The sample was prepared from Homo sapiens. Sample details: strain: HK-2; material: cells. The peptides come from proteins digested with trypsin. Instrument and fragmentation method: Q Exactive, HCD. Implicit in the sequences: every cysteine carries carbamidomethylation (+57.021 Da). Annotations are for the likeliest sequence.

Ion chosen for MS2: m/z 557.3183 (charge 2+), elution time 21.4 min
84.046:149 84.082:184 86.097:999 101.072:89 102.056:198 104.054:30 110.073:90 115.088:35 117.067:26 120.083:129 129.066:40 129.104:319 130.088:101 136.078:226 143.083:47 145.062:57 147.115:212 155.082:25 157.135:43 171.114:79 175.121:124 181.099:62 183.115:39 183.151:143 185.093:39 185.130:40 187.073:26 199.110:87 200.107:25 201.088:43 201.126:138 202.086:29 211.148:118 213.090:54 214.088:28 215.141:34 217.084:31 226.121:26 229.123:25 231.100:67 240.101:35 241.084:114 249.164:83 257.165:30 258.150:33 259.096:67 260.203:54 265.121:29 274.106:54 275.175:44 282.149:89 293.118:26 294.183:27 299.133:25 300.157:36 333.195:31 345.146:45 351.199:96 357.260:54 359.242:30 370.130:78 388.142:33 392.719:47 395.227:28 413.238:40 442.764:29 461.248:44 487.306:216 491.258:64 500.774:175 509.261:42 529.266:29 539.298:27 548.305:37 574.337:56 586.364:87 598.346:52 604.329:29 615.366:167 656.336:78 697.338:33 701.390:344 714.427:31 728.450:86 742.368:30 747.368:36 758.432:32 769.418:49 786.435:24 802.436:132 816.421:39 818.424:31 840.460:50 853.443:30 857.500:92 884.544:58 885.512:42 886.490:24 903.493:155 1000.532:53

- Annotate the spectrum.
  86.097 Imm-L/I, 701.390 y6, 129.104 y1-H2O, 147.115 y1, 102.056 Imm-E, 84.082 Imm-K-NH3, 500.774 y9(2+), 903.493 y8, 84.046 Imm-E-H2O, 183.151 a2, 802.436 y7, 211.148 b2, 130.088 y1-NH3, 351.199 y6(2+), 282.149 internal PTT-H2O, 101.072 Imm-Q, 491.258 y4, 1000.532 y9, 392.719 y7-H2O(2+), 345.146 internal SEQ, 275.175 y2, 413.238 b4, 548.305 precursor-H2O(2+), 300.157 internal PTT, 258.150 y2-NH3, 257.165 y2-H2O, 604.329 y5, 395.227 b4-H2O, 294.183 b3-H2O

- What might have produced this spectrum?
  LPTTPISEQK, 99%

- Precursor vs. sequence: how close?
  A theoretical m/z of 557.3111 puts the error at +12.8 ppm.

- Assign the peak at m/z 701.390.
  Peak at m/z 701.390, assigned y6: the last 6 residues (PISEQK), charge 1+.

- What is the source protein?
  Small ribosomal subunit protein uS3 (RPS3, P23396), residues 218 to 227.